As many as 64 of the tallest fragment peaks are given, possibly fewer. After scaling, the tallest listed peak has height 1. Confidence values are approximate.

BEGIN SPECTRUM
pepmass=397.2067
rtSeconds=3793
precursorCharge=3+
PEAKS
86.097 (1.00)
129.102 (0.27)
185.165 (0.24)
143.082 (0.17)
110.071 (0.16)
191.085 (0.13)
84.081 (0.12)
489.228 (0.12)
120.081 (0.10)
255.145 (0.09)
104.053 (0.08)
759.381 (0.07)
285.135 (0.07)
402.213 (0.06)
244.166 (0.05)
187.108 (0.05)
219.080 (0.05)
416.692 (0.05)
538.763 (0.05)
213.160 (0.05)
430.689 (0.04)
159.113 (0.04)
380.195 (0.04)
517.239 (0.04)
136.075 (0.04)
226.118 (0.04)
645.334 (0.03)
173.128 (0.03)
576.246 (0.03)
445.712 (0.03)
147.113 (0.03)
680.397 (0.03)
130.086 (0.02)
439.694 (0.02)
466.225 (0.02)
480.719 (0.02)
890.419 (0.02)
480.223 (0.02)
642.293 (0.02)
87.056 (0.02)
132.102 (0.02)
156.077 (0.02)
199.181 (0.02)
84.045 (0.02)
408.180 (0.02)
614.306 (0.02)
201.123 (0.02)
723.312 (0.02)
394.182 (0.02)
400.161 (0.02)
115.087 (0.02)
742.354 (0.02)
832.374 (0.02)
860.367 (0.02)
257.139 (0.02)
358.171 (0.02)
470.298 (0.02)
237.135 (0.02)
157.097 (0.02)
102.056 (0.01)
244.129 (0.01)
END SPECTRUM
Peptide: IVSMNKDFHV (almost certain, 99%)
Theoretical neutral mass: 1188.5961 Da
Mass error: +1.8 ppm
Bonds covered: 8 of 9
Taxon: Nematostella vectensis
Precursor neutral mass: 1188.598 Da
Peptide ends: one end was not made by the enzyme
Order not fixed by the main ion series: H9-V10
Peak labels: 86.10 [Imm-L/I], 185.17 [a_2], 110.07 [Imm-H], 191.09 [internal SM-CO], 84.08 [Imm-K-NH3], 489.23 [y_8++], 120.08 [Imm-F], 255.15 [y_2], 104.05 [Imm-M], 759.38 [y_6], 285.14 [internal FH], 402.21 [y_3], 187.11 [internal VS], 219.08 [internal SM], 538.76 [y_9++], 213.16 [b_2], 159.11 [internal VS-CO], 380.20 [y_6++], 517.24 [y_4], 645.33 [y_5], 445.71 [y_7++], 480.72 [y_8-NH3++], 890.42 [y_7], 480.22 [y_8-H2O++], 87.06 [Imm-N], 400.16 [internal DFH], 742.35 [y_6-NH3], 257.14 [internal FH-CO], 358.17 [internal NKD], 237.14 [y_2-H2O], 244.13 [internal KD]

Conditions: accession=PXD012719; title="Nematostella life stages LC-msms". The sample was prepared from Nematostella vectensis. Protease: trypsin. Precursors were fragmented using HCD; instrument: Q Exactive.